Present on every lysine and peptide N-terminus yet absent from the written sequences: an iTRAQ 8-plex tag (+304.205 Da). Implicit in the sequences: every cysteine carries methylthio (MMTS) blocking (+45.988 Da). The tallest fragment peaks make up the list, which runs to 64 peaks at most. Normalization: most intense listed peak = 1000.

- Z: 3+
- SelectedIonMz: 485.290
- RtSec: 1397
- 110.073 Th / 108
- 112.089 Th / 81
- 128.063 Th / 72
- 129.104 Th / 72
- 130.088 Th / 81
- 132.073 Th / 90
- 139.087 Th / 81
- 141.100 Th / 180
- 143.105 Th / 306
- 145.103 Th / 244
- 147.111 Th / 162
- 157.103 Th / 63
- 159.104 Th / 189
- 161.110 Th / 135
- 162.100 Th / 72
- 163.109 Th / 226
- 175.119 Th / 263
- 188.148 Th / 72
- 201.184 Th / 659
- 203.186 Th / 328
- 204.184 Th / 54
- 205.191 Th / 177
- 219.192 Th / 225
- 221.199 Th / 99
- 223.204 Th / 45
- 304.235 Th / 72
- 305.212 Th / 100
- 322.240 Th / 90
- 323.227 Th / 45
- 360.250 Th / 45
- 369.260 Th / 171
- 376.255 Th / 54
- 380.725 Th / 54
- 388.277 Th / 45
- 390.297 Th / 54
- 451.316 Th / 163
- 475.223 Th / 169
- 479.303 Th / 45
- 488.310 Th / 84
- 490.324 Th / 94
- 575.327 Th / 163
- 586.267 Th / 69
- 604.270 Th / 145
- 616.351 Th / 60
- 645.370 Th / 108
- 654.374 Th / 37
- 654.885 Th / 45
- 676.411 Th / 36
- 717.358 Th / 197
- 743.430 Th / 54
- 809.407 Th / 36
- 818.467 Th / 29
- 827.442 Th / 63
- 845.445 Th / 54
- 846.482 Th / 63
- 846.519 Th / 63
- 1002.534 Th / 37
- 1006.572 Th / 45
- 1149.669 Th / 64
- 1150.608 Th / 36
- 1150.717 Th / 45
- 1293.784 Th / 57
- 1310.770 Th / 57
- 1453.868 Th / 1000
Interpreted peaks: y1 at 175.119; y5 at 475.223; y6 at 604.270; y7 at 717.358; b1²⁺ at 369.260; b3²⁺ at 490.324; precursor at 1453.868; R-NH3 immonium at 112.089; tag ion at 305.212
Possible identities: {"KLEGGGER": "90%"}
Molecular formula: C48[13C]14H108N18[15N]2O19; Intensity explained: 28%; Protein match: Histone H1.10 (H1-10, Q92522); Position in protein: 120-127; Neutral mass: 1452.848 Da

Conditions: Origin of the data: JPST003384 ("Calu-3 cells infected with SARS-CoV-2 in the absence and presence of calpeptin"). Species of origin: Homo sapiens. Sample conditions: strain: Calu-3; material: cells. Digestion of the proteins employed trypsin. Analysis was carried out on TripleTOF 5600.